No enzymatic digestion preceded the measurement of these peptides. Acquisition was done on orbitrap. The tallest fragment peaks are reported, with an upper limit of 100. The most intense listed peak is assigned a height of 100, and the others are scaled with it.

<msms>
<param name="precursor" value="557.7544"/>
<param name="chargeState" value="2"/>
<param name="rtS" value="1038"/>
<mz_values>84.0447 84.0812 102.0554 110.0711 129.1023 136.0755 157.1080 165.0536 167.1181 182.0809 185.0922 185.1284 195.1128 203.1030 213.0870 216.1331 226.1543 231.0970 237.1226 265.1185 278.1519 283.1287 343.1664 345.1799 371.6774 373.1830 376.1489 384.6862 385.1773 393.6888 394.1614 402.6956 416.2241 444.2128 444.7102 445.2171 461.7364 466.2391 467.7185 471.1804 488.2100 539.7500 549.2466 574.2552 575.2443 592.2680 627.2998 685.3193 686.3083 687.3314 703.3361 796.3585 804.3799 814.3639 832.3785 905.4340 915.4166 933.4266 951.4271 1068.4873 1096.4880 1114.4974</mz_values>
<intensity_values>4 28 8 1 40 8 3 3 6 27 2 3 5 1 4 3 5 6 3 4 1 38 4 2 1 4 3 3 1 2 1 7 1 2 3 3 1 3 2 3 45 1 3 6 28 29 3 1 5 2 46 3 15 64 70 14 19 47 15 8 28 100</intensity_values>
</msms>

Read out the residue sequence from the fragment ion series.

The 2+ precursor at m/z 557.7544 corresponds to a neutral mass of 1113.494 Da.

y ions in order from the C-terminus, measured from water plus a proton (19.018):
y1 182.0809: +163.0631 = Y
y2 283.1287: +101.0478 = T
y 627.2998: +344.1711 = residues left unassigned
Remainder from the last y ion to MH+: 487.20 = residues left unassigned

b ladder from the N-terminus, baseline proton = 1.007:
b 373.1830: +372.1757 = perhaps W + W
b 488.2100: +115.0270 = D
b 575.2443: +87.0343 = S
b 703.3361: +128.0918 = K
b 832.3785: +129.0424 = E
b 933.4266: +101.0481 = T
From the last b ion to the whole peptide (MH+ - H2O): 163.06 = Y

That gives [gap 372.1757]DSKETY; these steps do not settle the rest.

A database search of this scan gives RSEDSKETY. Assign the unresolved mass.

372.1757 Da is RSE, whose residues add up to 372.176.
Peptide mass: 1113.494 Da (calculated).

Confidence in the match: high, 99%
Annotation: precursor+ (1114.4974), b7+ (832.3785), b7-H2O+ (814.3639), b8+ (933.4266), b6+ (703.3361), b4+ (488.2100), y2+ (283.1287), immonium K-NH3 (84.0812), b5+ (575.2443), y1+ (182.0809), b8-H2O+ (915.4166), a7+ (804.3799), a8+ (905.4340), immonium Y (136.0755), immonium E (102.0554), int. ET (231.0970), b6-NH3+ (686.3083), y2-H2O+ (265.1185), b6-H2O++ (343.1664), int. ET-H2O (213.0870), immonium E-H2O (84.0447), b3+ (373.1830), b4-NH3+ (471.1804), y5+ (627.2998), int. SK (216.1331), int. ET-CO (203.1030), b6-H2O+ (685.3193), y3-H2O+ (394.1614)